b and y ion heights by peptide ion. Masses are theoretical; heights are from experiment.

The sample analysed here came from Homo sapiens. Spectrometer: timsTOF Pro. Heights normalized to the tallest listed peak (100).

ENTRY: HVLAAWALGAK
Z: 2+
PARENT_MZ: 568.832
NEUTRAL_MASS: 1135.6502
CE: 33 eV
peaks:
237.135  73 b2
275.171  70 y3
350.219  13 b3
388.255  83 y4
421.256  53 b4
459.293  27 y5
492.293  51 b5
645.372  28 y6
678.372  53 b6
716.409  28 y7
749.409  47 b7
787.446  67 y8
862.493  36 b8
900.530  100 y9
919.515  52 b9
990.552  39 b10
999.599  25 y10
END

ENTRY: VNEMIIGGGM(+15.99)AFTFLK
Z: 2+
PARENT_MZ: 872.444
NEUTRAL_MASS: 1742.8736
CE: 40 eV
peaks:
214.119  11 b2
260.197  13 y2
343.161  100 b3
407.265  6 y3
474.202  65 b4
508.313  16 y4
587.286  93 b5
655.381  39 y5
700.370  25 b6
726.419  14 y6
757.391  13 b7
814.413  4 b8
871.434  10 b9
873.454  18 y7
930.475  12 y8
987.497  35 y9
1018.470  8 b10
1044.518  85 y10
1089.507  7 b11
1157.602  41 y11
1236.575  11 b12
1270.686  4 y12
1401.727  16 y13
1530.770  6 y14
END

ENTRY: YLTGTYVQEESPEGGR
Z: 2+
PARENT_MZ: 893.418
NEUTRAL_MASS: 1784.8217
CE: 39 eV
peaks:
277.155  55 b2
289.162  85 y3
378.202  62 b3
418.204  23 y4
435.224  32 b4
515.257  98 y5
536.271  69 b5
602.289  52 y6
699.335  47 b6
731.332  40 y7
798.403  100 b7
860.374  75 y8
926.462  9 b8
988.433  76 y9
1055.504  33 b9
1087.501  32 y10
1250.565  9 y11
1351.612  63 y12
1408.634  29 y13
1509.682  33 y14
END

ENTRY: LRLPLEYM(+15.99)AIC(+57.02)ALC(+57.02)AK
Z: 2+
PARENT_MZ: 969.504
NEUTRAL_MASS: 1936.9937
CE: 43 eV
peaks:
378.181  42 y3
383.277  100 b3
491.265  83 y4
562.302  83 y5
722.332  48 y6
722.456  78 b6
835.416  37 y7
885.519  89 b7
906.454  68 y8
1032.555  43 b8
1216.552  38 y10
1216.676  34 b10
END

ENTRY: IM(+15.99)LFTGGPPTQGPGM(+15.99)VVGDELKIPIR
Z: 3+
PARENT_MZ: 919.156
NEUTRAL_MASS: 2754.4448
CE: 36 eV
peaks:
261.127  28 b2
374.211  31 b3
385.256  49 y3
498.340  44 y4
521.279  44 b4
622.327  56 b5
626.435  35 y5
679.348  47 b6
736.370  44 b7
770.432  76 y14(2+)
798.943  45 y15(2+)
868.561  48 y7
913.496  30 y17(2+)
962.022  61 y18(2+)
1010.548  63 y19(2+)
1039.059  50 y20(2+)
1040.610  11 y9
1067.570  43 y21(2+)
1118.094  100 y22(2+)
1139.678  11 y10
1186.105  50 b23(2+)
1191.628  37 y23(2+)
1216.603  14 b12
1248.170  22 y24(2+)
END

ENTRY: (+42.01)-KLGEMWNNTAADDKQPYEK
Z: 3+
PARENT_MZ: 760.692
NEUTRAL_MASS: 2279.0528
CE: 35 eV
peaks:
284.197  43 b2
301.154  39 b5(2+)
396.716  53 y6(2+)
439.219  37 y3
454.230  71 y7(2+)
508.237  58 b8(2+)
511.743  53 y8(2+)
536.271  100 y4
547.262  36 y9(2+)
558.761  50 b9(2+)
582.780  68 y10(2+)
594.279  60 b10(2+)
601.301  25 b5
633.304  100 y11(2+)
664.330  69 y5
690.326  48 y12(2+)
747.347  39 y13(2+)
787.381  45 b6
792.425  34 y6
872.902  44 b15(2+)
901.424  8 b7
907.452  26 y7
1002.960  56 b17(2+)
1015.467  48 b8
1022.479  27 y8
1055.481  39 y18(2+)
1067.481  35 b18(2+)
1093.516  39 y9
1116.514  27 b9
1164.553  54 y10
1187.551  34 b10
1258.589  30 b11
1265.601  19 y11
END